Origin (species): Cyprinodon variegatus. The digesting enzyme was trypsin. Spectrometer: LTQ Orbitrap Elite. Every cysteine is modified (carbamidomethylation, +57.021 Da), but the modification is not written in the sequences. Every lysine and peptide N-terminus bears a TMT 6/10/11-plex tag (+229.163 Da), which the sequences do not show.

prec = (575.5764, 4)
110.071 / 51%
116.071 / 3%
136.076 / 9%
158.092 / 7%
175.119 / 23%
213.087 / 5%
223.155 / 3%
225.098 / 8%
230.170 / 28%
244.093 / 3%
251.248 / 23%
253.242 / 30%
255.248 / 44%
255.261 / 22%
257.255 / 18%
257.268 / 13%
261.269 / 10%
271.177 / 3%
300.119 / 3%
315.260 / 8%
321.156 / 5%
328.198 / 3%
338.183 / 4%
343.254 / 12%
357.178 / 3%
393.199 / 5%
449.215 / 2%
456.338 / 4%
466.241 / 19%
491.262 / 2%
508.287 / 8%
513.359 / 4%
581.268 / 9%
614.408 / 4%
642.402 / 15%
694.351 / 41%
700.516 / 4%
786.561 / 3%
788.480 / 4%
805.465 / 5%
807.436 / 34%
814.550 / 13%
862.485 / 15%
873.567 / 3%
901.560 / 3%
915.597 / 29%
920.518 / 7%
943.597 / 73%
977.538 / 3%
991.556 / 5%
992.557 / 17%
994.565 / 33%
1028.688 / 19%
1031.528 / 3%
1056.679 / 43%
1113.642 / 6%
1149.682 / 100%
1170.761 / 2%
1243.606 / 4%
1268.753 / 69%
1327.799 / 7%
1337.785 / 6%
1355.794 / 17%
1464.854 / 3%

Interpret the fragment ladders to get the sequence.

The precursor is at m/z 575.5764, its charge is 4+, and its neutral mass is 2298.276 Da.

y ions: C-terminus first, starting mass water plus a proton (19.018):
y1 175.119: +156.101 = R
y2 338.183: +163.064 = Y
y3 466.241: +128.058 = Q
y4 581.268: +115.027 = D
y5 694.351: +113.083 = L/I
y6 807.436: +113.085 = L/I
y8 1031.528: +224.092 = possibly H + S
y10 1243.606: +212.078 = possibly D + P
Last y -> MH+ (whole peptide): 1055.68 = a gap, not read here

Series: b; read from: N-terminus; start: a proton (1.007):
b1 343.254: +342.247 = L/I with the terminal +229.16
b2 700.516: +357.262 = K(+229.16)
b3 814.550: +114.034 = N
b4 943.597: +129.047 = E
b5 1056.679: +113.082 = L/I
b7 1268.753: +212.074 = possibly D + P
b8 1355.794: +87.041 = S

Joining the ladders at b 1355.794 and y 807.436: 137.06 = H

Reading, N- to C-terminus: LKNEL{212.074}SHLLDQYR (unresolved stretches are given as masses). Leu and Ile weigh the same, so both are written L.

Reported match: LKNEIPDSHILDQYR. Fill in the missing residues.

The gap of 212.074 is PD, calculated 212.080.
Whole peptide: calculated 2298.274 Da, measured 2298.276.

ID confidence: 0.99
Fragment ions: 943.597 (b4), 1268.753 (b7), 110.071 (imm H), 1056.679 (b5), 694.351 (y5), 807.436 (y6), 915.597 (a4), 230.170 (intact tag), 175.119 (y1), 466.241 (y3), 1028.688 (a5), 1355.794 (b8), 814.550 (b3), 343.254 (b1), 136.076 (imm Y), 581.268 (y4), 225.098 (internal SH), 315.260 (a1), 1327.799 (a8), 158.092 (y1-NH3), 1337.785 (b8-H2O), 321.156 (y2-NH3), 213.087 (internal PD), 338.183 (y2), 700.516 (b2), 1243.606 (y10), 244.093 (internal NE), 1031.528 (y8), 357.178 (internal NEI), 786.561 (a3), 300.119 (internal PDS), 449.215 (y3-NH3)
Further peaks fit a co-eluting peptide: LIGEYGLR [z=2] - 456.338 (b2), 508.287 (y4), 513.359 (b3), 642.402 (b4), 805.465 (b5), 862.485 (b6)